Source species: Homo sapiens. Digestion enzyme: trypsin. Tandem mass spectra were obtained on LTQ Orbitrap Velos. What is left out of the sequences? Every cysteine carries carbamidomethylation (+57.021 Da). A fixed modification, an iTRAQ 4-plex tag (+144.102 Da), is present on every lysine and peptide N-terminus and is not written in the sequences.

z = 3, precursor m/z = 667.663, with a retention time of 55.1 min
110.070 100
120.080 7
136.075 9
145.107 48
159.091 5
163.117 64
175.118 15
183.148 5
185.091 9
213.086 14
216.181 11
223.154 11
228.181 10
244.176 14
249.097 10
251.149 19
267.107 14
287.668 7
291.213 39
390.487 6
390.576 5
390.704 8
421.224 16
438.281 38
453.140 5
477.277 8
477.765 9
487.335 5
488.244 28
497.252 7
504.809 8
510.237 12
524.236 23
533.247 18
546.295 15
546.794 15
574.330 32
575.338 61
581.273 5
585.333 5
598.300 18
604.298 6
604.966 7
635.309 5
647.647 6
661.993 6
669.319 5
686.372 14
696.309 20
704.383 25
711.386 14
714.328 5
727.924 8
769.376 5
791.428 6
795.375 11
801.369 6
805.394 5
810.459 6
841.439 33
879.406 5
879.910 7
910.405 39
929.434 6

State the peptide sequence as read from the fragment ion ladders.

For the precursor at m/z 667.663 in charge state 3+, the neutral mass is 1999.967 Da.

The y series goes from the C-terminus, and its starting value is water plus a proton (19.018):
y1 291.213: +272.195 = K(+144.10)
y2 438.281: +147.068 = F
y3 575.338: +137.057 = H
y4 704.383: +129.045 = E
y5 841.439: +137.056 = H
Last y ion to MH+: 1159.54 = residues not identified by this step

Beginning at a proton (1.007), read the b ions from the N-terminus:
b1 244.176: +243.169 = V with the terminal +144.10
b3 533.247: +289.071 = possibly C(+57.02) + E
b4 696.309: +163.062 = Y
b5 795.375: +99.066 = V
b6 910.405: +115.030 = D

The complement of y 841.439 lies 250.14 from b 910.405: possibly H + L/I

Sequence with mass gaps: V[gap 289.071]YVD[gap 250.14]HEHFK.

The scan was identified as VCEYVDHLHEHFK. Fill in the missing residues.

C[Carbamidomethyl]E accounts for the 289.071 gap (calc. 289.073).
HL accounts for the 250.14 gap (calc. 250.143).
Its calculated mass is 1999.982 Da, and the precursor gives 1999.967.

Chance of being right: 0.99
Marked peaks: immonium H = 110.070, immonium F = 120.080, immonium Y = 136.075, tag ion = 145.107, a1 = 216.181, internal-HL-CO = 223.154, b1 = 244.176, internal-HE-H2O = 249.097, internal-HL = 251.149, internal-HE = 267.107, y1 = 291.213, y5 2+ = 421.224, y2 = 438.281, internal-CEY = 453.140, y6 2+ = 477.765, b7 2+ = 524.236, b3 = 533.247, y7 2+ = 546.295, y7 2+ isotope = 546.794, y3 = 575.338, prec-NH3 3+ = 661.993, y4-H2O = 686.372, b4 = 696.309, y4 = 704.383, b5 = 795.375, y5 = 841.439, y12 2+ = 879.406, y12 2+ isotope = 879.910, b6 = 910.405